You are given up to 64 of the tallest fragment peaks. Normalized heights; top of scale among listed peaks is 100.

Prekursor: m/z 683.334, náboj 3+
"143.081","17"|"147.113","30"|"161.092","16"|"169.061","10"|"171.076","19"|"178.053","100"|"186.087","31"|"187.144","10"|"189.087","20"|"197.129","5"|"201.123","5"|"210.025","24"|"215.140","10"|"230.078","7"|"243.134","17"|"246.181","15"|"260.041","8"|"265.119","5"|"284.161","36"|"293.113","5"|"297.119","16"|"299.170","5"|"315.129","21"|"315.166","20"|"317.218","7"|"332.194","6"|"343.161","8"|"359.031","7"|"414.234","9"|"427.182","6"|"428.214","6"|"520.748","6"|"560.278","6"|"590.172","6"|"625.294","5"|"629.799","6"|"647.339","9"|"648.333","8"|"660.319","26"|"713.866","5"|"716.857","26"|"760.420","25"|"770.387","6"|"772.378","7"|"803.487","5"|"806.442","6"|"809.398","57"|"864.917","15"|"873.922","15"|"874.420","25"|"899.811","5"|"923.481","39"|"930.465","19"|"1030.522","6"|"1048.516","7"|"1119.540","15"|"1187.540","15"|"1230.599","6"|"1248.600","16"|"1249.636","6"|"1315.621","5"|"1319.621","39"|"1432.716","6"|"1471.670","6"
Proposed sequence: STLEGQIAEAEERGEMAVK
Chance of being right: 99%
Elemental formula: C84H142N24O33S; Monoisotopic mass: 2046.9892 Da; Intensity explained: 57%; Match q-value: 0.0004; From protein: Keratin, type II cytoskeletal cochleal (LOC106566974, A0A1S3LJL6); Residues: 397-415; Neutral mass: 2046.980 Da
Fragment annotation: y1 147.113, a2 161.092, b2-H2O 171.076, internal-GQ 186.087, internal-TL-CO 187.144, b2 189.087, internal-TL-H2O 197.129, internal-TL 215.140, internal-LE 243.134, y2 246.181, b3-H2O 284.161, internal-EGQ-H2O 297.119, internal-GQI 299.170, internal-EGQ 315.129, y3 317.218, internal-LEGQ 428.214, y10++ 560.278, y12++ 660.319, y13++ 716.857, y14-NH3++ 772.378, y15++ 809.398, y16-H2O++ 864.917, y16++ 873.922, y16++ iso1 874.420, y17++ 930.465, y9 1048.516, y10 1119.540, y11 1248.600, y12 1319.621, y13 1432.716

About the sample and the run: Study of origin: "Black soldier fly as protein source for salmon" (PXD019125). Sample from Salmo salar. The study tested how diets with graded levels of black soldier fly larvae meal or paste, replacing part of the protein of a fishmeal and plant protein control diet, affect gut health, immune response and the skin mucus proteome of pre-smolt Atlantic salmon. Seven diets (two controls, three larvae meal levels, two larvae paste levels) were fed to triplicate tanks for seven weeks, and skin mucus from three fish per diet was analysed by label-free proteomics. Conditions of this sample: material: skin mucus; time: 7 weeks of feeding. Digested with trypsin. Instrument and fragmentation method: Q Exactive, HCD.